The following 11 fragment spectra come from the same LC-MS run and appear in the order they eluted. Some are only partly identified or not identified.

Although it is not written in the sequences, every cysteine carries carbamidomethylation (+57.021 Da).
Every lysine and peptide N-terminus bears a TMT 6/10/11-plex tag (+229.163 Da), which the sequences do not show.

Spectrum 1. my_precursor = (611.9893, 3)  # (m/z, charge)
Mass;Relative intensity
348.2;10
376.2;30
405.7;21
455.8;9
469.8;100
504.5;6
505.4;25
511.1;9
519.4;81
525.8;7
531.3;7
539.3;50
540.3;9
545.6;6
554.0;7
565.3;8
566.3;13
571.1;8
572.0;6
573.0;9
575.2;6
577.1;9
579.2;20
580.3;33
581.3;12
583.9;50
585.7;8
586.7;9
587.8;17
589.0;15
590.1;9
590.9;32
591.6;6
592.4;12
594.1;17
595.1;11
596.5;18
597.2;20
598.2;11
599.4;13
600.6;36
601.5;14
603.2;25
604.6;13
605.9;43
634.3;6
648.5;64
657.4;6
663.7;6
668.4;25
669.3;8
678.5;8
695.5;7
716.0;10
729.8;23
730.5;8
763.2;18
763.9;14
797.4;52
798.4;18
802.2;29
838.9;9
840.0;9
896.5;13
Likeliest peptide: AQHEDQVEQ[+0.9840]YK
Certainty: 99%
PTMs: deamidation on Q9; Precursor mass error: +8.2 ppm; Intensity explained: 51%; Backbone bonds with an ion: 8 of 10; From protein: Prelamin-A/C (LMNA, P02545)
Assignments:
376.2 y1
539.3 y2
668.4 y3
797.4 y4
896.5 y5
566.3 b3
695.5 b4
348.2 b4++
405.7 b5++
469.8 b6++
519.4 b7++
583.9 b8++
648.5 b9++
729.8 b10++
605.9 prec-H2O+++
540.3 y2 isotope
669.3 y3 isotope
798.4 y4 isotope

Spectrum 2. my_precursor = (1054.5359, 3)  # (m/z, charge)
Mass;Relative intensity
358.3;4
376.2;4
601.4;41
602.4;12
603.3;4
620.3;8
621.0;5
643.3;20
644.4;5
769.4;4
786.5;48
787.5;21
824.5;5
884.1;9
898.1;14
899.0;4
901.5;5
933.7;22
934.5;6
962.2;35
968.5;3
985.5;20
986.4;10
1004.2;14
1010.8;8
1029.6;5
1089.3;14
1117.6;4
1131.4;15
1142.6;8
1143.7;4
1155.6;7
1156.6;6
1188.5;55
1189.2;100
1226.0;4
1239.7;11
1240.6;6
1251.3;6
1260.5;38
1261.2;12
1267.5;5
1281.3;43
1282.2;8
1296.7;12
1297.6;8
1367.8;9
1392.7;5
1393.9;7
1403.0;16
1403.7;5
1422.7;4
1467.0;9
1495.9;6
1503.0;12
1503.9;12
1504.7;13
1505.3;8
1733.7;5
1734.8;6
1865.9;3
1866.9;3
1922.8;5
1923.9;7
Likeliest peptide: GAP[+15.9949]GDRGEP[+15.9949]GPP[+15.9949]GPAGFAGPP[+15.9949]GADGQPGAK
Certainty: 65%
Close rivals: GAP[+15.9949]GDRGEP[+15.9949]GP[+15.9949]PGPAGFAGPP[+15.9949]GADGQPGAK (prob. 5%)
Assignments (top candidate):
376.2 y1
601.4 y4
786.5 y6
901.5 y7
1029.6 y9
1142.6 y10
1239.7 y11
620.3 y11++
1296.7 y12
1367.8 y13
1004.2 y20++
1089.3 y22++
1260.5 y25++
1403.0 y28++
643.3 b5
985.5 b8
1155.6 b10
1422.7 b13
824.5 b16++
1865.9 b18
933.7 b18++
1922.8 b19
962.2 b19++
1010.8 b20++
1131.4 b23++
1188.5 b24++
1281.3 b26++
769.4 y6-NH3
1251.3 y25-H2O++
968.5 b8-NH3
898.1 b17++ or y27+++
602.4 y4 isotope
644.4 b5 isotope
787.5 y6 isotope
986.4 b8 isotope
1143.7 y10 isotope
1156.6 b10 isotope
1240.6 y11 isotope
1297.6 y12 isotope
1866.9 b18 isotope

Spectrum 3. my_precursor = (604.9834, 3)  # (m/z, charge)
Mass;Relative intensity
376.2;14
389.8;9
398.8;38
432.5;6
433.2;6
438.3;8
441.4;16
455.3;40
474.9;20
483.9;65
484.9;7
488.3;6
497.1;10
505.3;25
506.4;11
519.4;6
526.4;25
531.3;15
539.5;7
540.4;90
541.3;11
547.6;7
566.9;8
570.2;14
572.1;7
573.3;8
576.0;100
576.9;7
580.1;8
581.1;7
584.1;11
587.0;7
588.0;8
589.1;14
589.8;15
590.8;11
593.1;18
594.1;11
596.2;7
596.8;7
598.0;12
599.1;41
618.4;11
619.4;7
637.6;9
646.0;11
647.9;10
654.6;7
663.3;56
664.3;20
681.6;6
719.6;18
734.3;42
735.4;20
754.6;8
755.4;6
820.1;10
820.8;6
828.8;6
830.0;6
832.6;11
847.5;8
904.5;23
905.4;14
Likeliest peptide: AHN[+0.9840]QDLGLAGSCLAR
Certainty: 70%
Close rivals: AHNQ[+0.9840]DLGLAGSCLAR (prob. 30%)
From protein: Collagen alpha-2(IV) chain (COL4A2, P08572)
Assignments (top candidate):
519.4 y4
663.3 y6
734.3 y7
847.5 y8
904.5 y9
438.3 b2
398.8 b5++
455.3 b6++
483.9 b7++
540.4 b8++
576.0 b9++
647.9 b11++
820.1 b14++
599.1 prec-H2O+++
664.3 y6 isotope
735.4 y7 isotope
905.4 y9 isotope

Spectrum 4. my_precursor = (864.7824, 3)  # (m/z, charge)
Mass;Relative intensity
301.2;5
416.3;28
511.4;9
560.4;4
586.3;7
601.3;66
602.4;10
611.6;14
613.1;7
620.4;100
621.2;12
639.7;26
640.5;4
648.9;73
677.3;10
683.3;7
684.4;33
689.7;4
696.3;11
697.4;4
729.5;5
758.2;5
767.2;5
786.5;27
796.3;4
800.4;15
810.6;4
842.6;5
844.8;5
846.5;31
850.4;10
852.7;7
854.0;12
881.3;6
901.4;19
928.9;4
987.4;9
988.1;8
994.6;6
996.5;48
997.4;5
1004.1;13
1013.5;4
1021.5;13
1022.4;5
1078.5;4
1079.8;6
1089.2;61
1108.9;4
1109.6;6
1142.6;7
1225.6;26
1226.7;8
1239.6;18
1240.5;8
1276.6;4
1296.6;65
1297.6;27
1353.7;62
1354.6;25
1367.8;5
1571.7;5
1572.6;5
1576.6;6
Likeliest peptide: GEP[+15.9949]GPP[+15.9949]GPAGFAGPP[+15.9949]GADGQPGAK
Certainty: 70%
Assignments:
601.3 y4
301.2 y4++
729.5 y5
786.5 y6
901.4 y7
1142.6 y10
1239.6 y11
620.4 y11++
1367.8 y13
684.4 y13++
1571.7 y15
1004.1 y20++
1089.2 y22++
416.3 b2
586.3 b4
683.3 b5
796.3 b6
1021.5 b9
1078.5 b10
1225.6 b11
1353.7 b13
677.3 b13++
846.5 b17++
996.5 b20++
1108.9 b23++
987.4 b20-H2O++
511.4 b9++ or b3-H2O
639.7 b12-H2O++ or y12-H2O++
648.9 y12++ or b12++
1296.6 y12 or b12
602.4 y4 isotope
1022.4 b9 isotope
1226.7 b11 isotope
1240.5 y11 isotope
1354.6 b13 isotope
1572.6 y15 isotope

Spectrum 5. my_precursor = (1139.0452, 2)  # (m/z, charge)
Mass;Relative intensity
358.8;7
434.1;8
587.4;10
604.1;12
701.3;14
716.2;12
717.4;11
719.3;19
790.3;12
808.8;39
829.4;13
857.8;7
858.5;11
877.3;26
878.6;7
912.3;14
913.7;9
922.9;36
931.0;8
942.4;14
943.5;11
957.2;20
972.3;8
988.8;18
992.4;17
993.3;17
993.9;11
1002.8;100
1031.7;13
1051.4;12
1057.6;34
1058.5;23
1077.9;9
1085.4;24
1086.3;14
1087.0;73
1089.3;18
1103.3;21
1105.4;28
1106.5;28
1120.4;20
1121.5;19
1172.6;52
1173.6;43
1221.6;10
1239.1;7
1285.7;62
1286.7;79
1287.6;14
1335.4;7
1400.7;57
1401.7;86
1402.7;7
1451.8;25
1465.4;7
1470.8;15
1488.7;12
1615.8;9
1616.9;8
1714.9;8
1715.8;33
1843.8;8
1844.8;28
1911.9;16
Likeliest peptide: HPHDIIDDIN[+0.9840]SGAVECPAS
Certainty: 98%
PTMs: deamidation on N10; Precursor mass error: +7.7 ppm; Intensity explained: 43%; Backbone bonds with an ion: 11 of 18; From protein: Large ribosomal subunit protein uL11 (RPL12, P30050)
Assignments:
434.1 y4
790.3 y8
877.3 y9
992.4 y10
1105.4 y11
1335.4 y13
829.4 b5
942.4 b6
1057.6 b7
1172.6 b8
1285.7 b9
1400.7 b10
1615.8 b13
808.8 b13++
1714.9 b14
857.8 b14++
1843.8 b15
922.9 b15++
1087.0 b18++
1470.8 b11-NH3
716.2 b4 or y7-NH3
1058.5 b7 isotope
1173.6 b8 isotope
1616.9 b13 isotope

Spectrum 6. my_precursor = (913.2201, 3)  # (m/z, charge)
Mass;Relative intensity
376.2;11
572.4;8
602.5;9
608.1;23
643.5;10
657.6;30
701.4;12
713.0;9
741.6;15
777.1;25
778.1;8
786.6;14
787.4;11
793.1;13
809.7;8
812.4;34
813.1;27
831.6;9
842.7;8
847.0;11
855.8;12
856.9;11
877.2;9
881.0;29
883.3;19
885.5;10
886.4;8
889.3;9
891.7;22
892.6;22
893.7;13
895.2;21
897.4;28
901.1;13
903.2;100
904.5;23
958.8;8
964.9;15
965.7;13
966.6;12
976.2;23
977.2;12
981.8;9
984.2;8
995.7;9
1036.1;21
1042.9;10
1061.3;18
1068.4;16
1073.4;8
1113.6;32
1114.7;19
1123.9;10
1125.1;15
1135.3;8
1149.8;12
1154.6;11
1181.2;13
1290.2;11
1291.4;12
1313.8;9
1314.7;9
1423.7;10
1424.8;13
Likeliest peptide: KREEAAAVPAAAPDDLALLK picked at isotope +1
Certainty: 99%
PTMs: only the fixed ones; Intensity explained: 31%; Backbone bonds with an ion: 10 of 19; From protein: Protein LYRIC (MTDH, Q86UE4)
Assignments:
376.2 y1
602.5 y3
786.6 y5
1113.6 y8
1423.7 y12
572.4 b6++
608.1 b7++
1313.8 b8
657.6 b8++
741.6 b10++
777.1 b11++
812.4 b12++
976.2 b15++
1068.4 b17++
1125.1 b18++
1181.2 b19++
1114.7 y8 isotope
1314.7 b8 isotope

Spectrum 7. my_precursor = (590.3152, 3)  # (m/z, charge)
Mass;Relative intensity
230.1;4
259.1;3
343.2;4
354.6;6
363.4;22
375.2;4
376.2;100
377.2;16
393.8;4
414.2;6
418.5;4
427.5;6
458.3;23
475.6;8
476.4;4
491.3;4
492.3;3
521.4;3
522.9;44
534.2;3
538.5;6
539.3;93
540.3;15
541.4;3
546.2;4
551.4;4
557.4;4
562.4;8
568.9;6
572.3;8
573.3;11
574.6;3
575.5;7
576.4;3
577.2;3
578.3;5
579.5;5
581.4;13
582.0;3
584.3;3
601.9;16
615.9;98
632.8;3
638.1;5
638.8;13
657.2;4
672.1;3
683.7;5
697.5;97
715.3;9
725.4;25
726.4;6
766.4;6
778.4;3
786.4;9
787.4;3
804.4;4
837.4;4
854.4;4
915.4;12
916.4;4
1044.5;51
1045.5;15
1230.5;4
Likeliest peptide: N[+0.9840]LQEAEEWYK
Certainty: 85%
Close rivals: NLQ[+0.9840]EAEEWYK (prob. 15%)
PTMs: deamidation on N1; Precursor mass error: +8.6 ppm; Intensity explained: 75%; Backbone bonds with an ion: 6 of 9
Assignments (top candidate):
376.2 y1
539.3 y2
725.4 y3
363.4 y3++
854.4 y4
715.3 b4
786.4 b5
393.8 b5++
915.4 b6
1044.5 b7
522.9 b7++
1230.5 b8
615.9 b8++
697.5 b9++
837.4 y4-NH3
458.3 b6++ or b2
377.2 y1 isotope
540.3 y2 isotope
726.4 y3 isotope
787.4 b5 isotope
916.4 b6 isotope
1045.5 b7 isotope

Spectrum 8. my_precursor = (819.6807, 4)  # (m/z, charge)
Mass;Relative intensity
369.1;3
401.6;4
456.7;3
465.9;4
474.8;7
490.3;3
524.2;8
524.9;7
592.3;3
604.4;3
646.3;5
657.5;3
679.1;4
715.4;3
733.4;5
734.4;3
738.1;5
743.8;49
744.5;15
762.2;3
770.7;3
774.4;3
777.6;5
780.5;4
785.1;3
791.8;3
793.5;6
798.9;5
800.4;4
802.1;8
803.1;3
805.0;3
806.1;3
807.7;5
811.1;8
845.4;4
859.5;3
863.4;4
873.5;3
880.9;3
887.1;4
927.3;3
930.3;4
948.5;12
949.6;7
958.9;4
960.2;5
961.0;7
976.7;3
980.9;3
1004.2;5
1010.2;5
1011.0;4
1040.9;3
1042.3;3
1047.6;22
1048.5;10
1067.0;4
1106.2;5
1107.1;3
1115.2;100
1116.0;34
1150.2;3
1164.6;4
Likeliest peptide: IFVGSSQVPIVFENTDLHSYVVMN[+0.9840]HGR
Certainty: 75%
Assignments:
369.1 y3
1115.2 y19++
743.8 y19+++
1164.6 y20++
490.3 b2
646.3 b4
733.4 b5
948.5 b7
1047.6 b8
524.2 b8++
734.4 b5 isotope
949.6 b7 isotope
1048.5 b8 isotope

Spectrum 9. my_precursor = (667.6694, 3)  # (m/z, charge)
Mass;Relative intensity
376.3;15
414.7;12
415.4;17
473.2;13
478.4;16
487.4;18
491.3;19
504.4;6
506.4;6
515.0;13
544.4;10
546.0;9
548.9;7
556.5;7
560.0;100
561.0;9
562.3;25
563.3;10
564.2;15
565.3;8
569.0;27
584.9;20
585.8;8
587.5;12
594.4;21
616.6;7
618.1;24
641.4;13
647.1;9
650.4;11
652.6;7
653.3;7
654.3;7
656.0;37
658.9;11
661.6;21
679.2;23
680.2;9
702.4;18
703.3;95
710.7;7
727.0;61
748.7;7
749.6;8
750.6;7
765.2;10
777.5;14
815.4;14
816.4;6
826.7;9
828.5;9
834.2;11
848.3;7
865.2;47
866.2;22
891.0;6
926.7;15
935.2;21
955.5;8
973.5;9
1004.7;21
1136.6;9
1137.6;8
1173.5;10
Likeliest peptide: IYPVLGTYWDNCN[+0.9840]R
Certainty: 55%
Close rivals: IYPVLGTYWDN[+0.9840]CNR (prob. 40%)
From protein: Tubulointerstitial nephritis antigen-like (TINAGL1, Q9GZM7)
Assignments (top candidate):
564.2 y4
679.2 y5
865.2 y6
515.0 y7++
650.4 y10++
506.4 b2
702.4 b4
815.4 b5
973.5 b7
487.4 b7++
1136.6 b8
569.0 b8++
848.3 y6-NH3
955.5 b7-H2O
560.0 b8-H2O++
478.4 b7-H2O++ or a2
680.2 y5 isotope
816.4 b5 isotope
866.2 y6 isotope
1137.6 b8 isotope

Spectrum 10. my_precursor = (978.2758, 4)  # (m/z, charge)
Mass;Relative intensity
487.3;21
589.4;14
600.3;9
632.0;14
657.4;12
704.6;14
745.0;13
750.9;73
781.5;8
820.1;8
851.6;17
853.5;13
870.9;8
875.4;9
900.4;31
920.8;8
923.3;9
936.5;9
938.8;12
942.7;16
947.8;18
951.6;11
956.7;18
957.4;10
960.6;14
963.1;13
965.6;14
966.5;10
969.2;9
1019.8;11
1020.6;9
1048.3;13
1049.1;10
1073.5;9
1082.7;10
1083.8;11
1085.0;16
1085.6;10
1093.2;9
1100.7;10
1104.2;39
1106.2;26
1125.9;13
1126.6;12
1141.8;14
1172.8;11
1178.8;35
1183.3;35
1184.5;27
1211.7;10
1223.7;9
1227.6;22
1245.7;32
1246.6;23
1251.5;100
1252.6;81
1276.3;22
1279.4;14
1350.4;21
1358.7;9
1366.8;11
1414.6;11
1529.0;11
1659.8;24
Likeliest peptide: EQLGPVTQEFWDNLEKETEGLRQEMSK picked at isotope +1
Certainty: 98%
PTMs: only the fixed ones; Intensity explained: 49%; Backbone bonds with an ion: 14 of 26; From protein: Apolipoprotein A-I (APOA1, P02647)
Assignments:
851.6 y5
589.4 y8++
704.6 y10++
947.8 y12++
1125.9 y15++
750.9 y15+++
1183.3 y16++
1276.3 y17++
900.4 y18+++
1414.6 y19++
1529.0 y21++
1019.8 y21+++
1104.2 y24+++
1141.8 y25+++
487.3 b2
600.3 b3
657.4 b4
853.5 b6
1082.7 b8
1211.7 b9
1358.7 b10
1659.8 b12
1251.5 b17++
1366.8 b19++
1106.2 b24+++
936.5 b7-H2O

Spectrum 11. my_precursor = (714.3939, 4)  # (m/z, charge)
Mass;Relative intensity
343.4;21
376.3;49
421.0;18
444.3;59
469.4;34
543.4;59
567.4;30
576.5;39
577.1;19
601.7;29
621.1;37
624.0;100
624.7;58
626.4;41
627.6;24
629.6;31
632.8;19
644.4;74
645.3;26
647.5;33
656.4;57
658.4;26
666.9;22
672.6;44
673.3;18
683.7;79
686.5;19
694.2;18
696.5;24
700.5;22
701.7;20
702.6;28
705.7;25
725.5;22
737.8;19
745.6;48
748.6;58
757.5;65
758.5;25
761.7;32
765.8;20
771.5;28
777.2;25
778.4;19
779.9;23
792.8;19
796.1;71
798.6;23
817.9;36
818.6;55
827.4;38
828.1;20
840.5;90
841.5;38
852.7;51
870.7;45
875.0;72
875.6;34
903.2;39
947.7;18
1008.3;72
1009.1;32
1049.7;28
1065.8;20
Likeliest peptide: IPADVDPLTITSSLSSDGVLTVN[+0.9840]GPR
Certainty: 90%
PTMs: deamidation on N23; Precursor mass error: +10.2 ppm; Intensity explained: 40%; Backbone bonds with an ion: 15 of 25; From protein: Alpha-crystallin B chain (CRYAB, P02511)
Assignments:
444.3 y4
543.4 y5
644.4 y6
757.5 y7
658.4 y13++
745.6 y15++
796.1 y16++
852.7 y17++
903.2 y18++
1008.3 y20++
1065.8 y21++
343.4 b1
626.4 b4
725.5 b5
840.5 b6
827.4 b14++
870.7 b15++
1049.7 b19++
645.3 y6 isotope
758.5 y7 isotope
841.5 b6 isotope

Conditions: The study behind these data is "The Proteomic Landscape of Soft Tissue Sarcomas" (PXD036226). Organism of origin: Homo sapiens. Sample conditions: material: formalin-fixed paraffin-embedded tumour tissue; clinical group: soft tissue sarcoma; mixed: 10 sarcoma patient samples plus pooled reference; fraction: high-pH fraction 05. Peptides were generated by digestion with trypsin. Spectra were recorded on Orbitrap Fusion Lumos using CID fragmentation. Low-resolution MS/MS; allow 0.5 m/z on fragment masses.